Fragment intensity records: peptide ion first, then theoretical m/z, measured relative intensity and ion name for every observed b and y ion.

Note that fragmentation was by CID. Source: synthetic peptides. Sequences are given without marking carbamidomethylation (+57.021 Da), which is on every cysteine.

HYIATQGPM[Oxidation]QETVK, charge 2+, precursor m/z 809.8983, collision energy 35
246.181 2 y2
301.130 69 b2
347.229 8 y3
386.193 1 b7++
414.214 26 b3
424.713 1 y7++
453.223 1 y8++
476.271 5 y4
485.251 25 b4
517.253 2 y9++
567.777 1 y10++
572.266 1 b10++
586.298 18 b5
603.295 6 y11++
604.330 8 y5
636.788 3 b11++
659.837 2 y12++
687.311 5 b12++
714.357 57 b6
736.846 3 b13++
741.369 14 y13++
751.365 2 y6
771.378 27 b7
848.418 30 y7
868.431 1 b8
905.440 100 y8
1015.467 10 b9
1033.498 20 y9
1134.546 44 y10
1143.525 8 b10
1205.583 65 y11
1272.568 11 b11
1318.667 86 y12
1373.615 4 b12
1472.684 8 b13
1481.730 8 y13

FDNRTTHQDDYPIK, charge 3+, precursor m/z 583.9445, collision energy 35
179.128 1 y3++
260.197 3 y2
263.103 3 b2
267.127 1 b4++
357.250 14 y3
368.175 1 b6++
377.146 1 b3
436.704 20 b7++
439.716 5 y7++
500.733 20 b8++
508.246 11 y8++
520.313 53 y4
533.247 4 b4
558.247 19 b9++
558.770 14 y9++
609.293 2 y10++
615.760 100 b10++
634.294 2 b5
635.340 11 y5
687.344 3 y11++
697.292 59 b11++
735.342 18 b6
744.365 19 y12++
745.818 34 b12++
750.367 25 y6
802.360 58 b13++
872.401 15 b7
878.425 21 y7
1000.460 1 b8
1015.484 1 y8
1115.486 1 b9
1116.532 1 y9
1217.580 1 y10
1230.513 1 b10
1393.577 1 b11

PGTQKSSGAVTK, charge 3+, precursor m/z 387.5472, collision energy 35
147.113 17 y1
155.081 7 b2
238.147 2 y5++
248.160 29 y2
256.129 15 b3
256.645 15 b5++
300.161 15 b6++
325.179 18 y7++
347.229 23 y3
372.188 50 b8++
407.706 4 b9++
418.266 9 y4
453.256 15 y9++
475.287 34 y5
503.780 56 y10++
507.764 20 b11++
512.283 39 b5
532.291 100 y11++
562.320 38 y6
599.315 2 b6
649.352 26 y7
743.368 1 b8
777.446 5 y8
814.405 1 b9
913.474 1 b10